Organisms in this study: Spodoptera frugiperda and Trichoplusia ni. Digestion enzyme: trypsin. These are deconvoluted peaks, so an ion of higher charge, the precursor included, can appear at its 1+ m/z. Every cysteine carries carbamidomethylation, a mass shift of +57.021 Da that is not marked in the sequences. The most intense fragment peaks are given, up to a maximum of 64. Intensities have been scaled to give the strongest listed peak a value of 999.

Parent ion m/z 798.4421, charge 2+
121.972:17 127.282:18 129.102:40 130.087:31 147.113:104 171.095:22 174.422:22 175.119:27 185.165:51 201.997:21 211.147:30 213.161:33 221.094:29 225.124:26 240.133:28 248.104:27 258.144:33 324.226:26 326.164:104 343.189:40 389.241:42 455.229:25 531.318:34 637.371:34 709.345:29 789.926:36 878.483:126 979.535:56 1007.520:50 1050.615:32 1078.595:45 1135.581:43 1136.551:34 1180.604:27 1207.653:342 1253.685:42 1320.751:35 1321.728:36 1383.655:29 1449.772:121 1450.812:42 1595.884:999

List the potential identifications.
WRPLPLDTVELEK
Match confidence: confident, 99%

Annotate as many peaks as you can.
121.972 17 ?
127.282 18 ?
129.102 40 y1-18
130.087 31 y1-17
147.113 104 y1
171.095 22 ?
174.422 22 ?
175.119 27 ?
185.165 51 ?
201.997 21 ?
211.147 30 ?
213.161 33 ?
221.094 29 ?
225.124 26 ?
240.133 28 ?
248.104 27 ?
258.144 33 y2-18
324.226 26 internal LPL
326.164 104 b2-17
343.189 40 b2
389.241 42 y3
455.229 25 ?
531.318 34 ?
637.371 34 ?
709.345 29 ?
789.926 36 p-17^2+
878.483 126 b7
979.535 56 b8
1007.520 50 ?
1050.615 32 a9
1078.595 45 b9
1135.581 43 ?
1136.551 34 ?
1180.604 27 ?
1207.653 342 b10
1253.685 42 y11
1320.751 35 b11
1321.728 36 ?
1383.655 29 ?
1449.772 121 b12
1450.812 42 ?
1595.884 999 p